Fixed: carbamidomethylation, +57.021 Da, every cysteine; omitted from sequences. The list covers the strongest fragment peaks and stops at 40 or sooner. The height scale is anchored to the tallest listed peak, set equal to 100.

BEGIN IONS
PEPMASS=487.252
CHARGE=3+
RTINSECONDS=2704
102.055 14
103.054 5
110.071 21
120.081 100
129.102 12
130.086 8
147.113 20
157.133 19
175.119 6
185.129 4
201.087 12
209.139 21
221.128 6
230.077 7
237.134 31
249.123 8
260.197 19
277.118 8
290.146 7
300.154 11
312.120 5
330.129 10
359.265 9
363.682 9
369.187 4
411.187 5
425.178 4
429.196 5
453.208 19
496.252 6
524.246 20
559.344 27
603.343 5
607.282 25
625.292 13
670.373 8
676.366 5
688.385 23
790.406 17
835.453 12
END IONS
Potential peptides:
- HVTDATFEAEVLK (high, 99%)
PTMs: none
Chemical formula: C65H102N16O22
Backbone bonds with an ion: 9 of 12
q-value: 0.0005
Precursor neutral mass: 1458.734 Da
Order taken from the database: H1-V2, T3-D4, A9-E10
Ions assigned: imm. E at 102.055; imm. H at 110.071; imm. F at 120.081; y1-H2O at 129.102; y1-NH3 at 130.086; y1 at 147.113; internal EA at 201.087; a2 at 209.139; internal TF-CO at 221.128; b2 at 237.134; internal TF at 249.123; y2 at 260.197; internal FE at 277.118; internal AEV at 300.154; internal EAE-H2O at 312.120; internal EAE at 330.129; y3 at 359.265; internal EAEV at 429.196; b4 at 453.208; a5 at 496.252; b5 at 524.246; y5 at 559.344; b6-H2O at 607.282; b6 at 625.292; y6-H2O at 670.373; y6 at 688.385; y7 at 835.453

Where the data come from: For digestion, trypsin was used. These spectra were measured on Q Exactive.